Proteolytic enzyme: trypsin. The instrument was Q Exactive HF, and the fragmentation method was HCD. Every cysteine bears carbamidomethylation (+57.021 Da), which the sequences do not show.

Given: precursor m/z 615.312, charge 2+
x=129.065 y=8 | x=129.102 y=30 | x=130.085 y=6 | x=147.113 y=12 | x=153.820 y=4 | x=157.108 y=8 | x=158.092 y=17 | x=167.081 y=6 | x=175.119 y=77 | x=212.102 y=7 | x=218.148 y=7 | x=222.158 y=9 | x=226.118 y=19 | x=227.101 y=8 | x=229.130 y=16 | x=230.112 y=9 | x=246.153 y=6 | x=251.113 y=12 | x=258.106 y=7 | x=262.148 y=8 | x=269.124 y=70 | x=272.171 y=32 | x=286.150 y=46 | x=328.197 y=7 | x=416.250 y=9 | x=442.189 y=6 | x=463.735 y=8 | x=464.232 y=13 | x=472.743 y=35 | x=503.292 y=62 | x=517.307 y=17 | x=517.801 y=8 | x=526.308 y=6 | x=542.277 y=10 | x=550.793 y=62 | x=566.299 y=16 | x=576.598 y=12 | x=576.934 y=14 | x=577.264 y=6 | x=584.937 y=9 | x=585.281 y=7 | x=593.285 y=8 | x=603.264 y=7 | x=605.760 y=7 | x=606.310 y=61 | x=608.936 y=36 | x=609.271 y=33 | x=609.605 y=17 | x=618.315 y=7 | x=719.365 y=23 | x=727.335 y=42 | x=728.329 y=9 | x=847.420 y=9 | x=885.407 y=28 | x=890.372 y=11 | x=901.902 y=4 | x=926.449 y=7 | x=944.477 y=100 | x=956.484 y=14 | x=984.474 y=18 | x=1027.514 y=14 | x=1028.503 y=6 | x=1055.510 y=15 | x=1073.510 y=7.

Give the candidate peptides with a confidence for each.
ERPQTDSAVAR 99%

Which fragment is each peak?
157.108 [y1-H2O]; 158.092 [y1-NH3]; 175.119 [y1]; 212.102 [int(QT-H2O)]; 226.118 [int(PQ)]; 229.130 [y2-NH3]; 230.112 [int(QT)]; 246.153 [y2]; 269.124 [b2-NH3]; 286.150 [b2]; 328.197 [y3-NH3]; 442.189 [int(PQTD)]; 463.735 [y9-H2O 2+]; 464.232 [y9-NH3 2+]; 472.743 [y9 2+]; 503.292 [y5]; 542.277 [y10-NH3 2+]; 550.793 [y10 2+]; 606.310 [prec-H2O 2+]; 618.315 [y6]; 719.365 [y7]; 727.335 [b6]; 847.420 [y8]; 885.407 [b8]; 944.477 [y9]; 984.474 [b9]; 1027.514 [a10]; 1055.510 [b10]

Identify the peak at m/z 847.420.
m/z 847.420 is labelled y8, which refers to the last 8 residues (QTDSAVAR), charge 1+.

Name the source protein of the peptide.
R3H and coiled-coil domain-containing protein 1 (R3hcc1, Q8BSI6), residues 452 to 462.

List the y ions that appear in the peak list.
y1, y2, y5, y6, y7, y8, y9 and y10.

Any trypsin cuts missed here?
None present.